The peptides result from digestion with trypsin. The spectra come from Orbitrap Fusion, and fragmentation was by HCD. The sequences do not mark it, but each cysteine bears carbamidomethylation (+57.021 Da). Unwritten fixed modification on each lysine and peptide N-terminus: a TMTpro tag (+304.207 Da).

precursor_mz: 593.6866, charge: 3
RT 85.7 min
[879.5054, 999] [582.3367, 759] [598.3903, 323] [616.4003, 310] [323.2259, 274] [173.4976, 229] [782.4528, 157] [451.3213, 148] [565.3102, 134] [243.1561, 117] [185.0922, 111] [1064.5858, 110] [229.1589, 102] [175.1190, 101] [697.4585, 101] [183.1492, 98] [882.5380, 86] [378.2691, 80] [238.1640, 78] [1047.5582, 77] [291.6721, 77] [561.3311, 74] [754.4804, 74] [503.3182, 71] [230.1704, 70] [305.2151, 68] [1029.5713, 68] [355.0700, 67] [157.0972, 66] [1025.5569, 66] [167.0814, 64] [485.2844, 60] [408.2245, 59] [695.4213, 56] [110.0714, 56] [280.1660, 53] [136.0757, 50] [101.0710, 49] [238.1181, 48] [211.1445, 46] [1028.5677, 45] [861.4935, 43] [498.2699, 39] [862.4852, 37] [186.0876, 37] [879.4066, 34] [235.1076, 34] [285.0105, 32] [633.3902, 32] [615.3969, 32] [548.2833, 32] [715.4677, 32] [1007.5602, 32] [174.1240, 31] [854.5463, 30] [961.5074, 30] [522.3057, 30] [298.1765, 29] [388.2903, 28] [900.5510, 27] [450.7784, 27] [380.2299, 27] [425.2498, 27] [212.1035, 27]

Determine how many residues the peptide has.
Its length is 15 residues.

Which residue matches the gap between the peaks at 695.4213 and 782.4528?
The gap is 87.0315, which matches serine (S), residue mass 87.0320.

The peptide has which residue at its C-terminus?
Arginine, i.e. R.

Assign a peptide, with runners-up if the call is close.
TPIVGQPSIPGGPVR
How sure: 0.99

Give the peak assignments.
879.5054 is y9+, 582.3367 is y6+, 598.3903 is b3-H2O+, 616.4003 is b3+, 782.4528 is y8+, 565.3102 is y6-NH3+, 185.0922 is internal-PS, 1064.5858 is y11+, 175.1190 is y1+, 697.4585 is b4-H2O+, 183.1492 is internal-PI-CO, 882.5380 is b6-H2O+, 378.2691 is a1+, 1047.5582 is y11-NH3+, 291.6721 is y6++, 754.4804 is b5-H2O+, 503.3182 is b2+, 305.2151 is tag ion, 157.0972 is internal-VG, 167.0814 is internal-PS-H2O, 485.2844 is y5+, 408.2245 is internal-PGGPV, 695.4213 is y7+, 280.1660 is internal-PSI-H2O, 101.0710 is Q immonium, 211.1445 is internal-PI, 861.4935 is y9-H2O+, 862.4852 is y9-NH3+, 186.0876 is internal-GQ, 715.4677 is b4+, 1007.5602 is y10+, 298.1765 is internal-PSI, 900.5510 is b6+, 212.1035 is internal-PGG

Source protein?
Alpha-2-HS-glycoprotein (AHSG, P12763, Bos taurus), residues 334 to 348.

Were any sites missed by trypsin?
No, none.

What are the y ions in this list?
y1, y5, y6, y7, y8, y9, y10 and y11.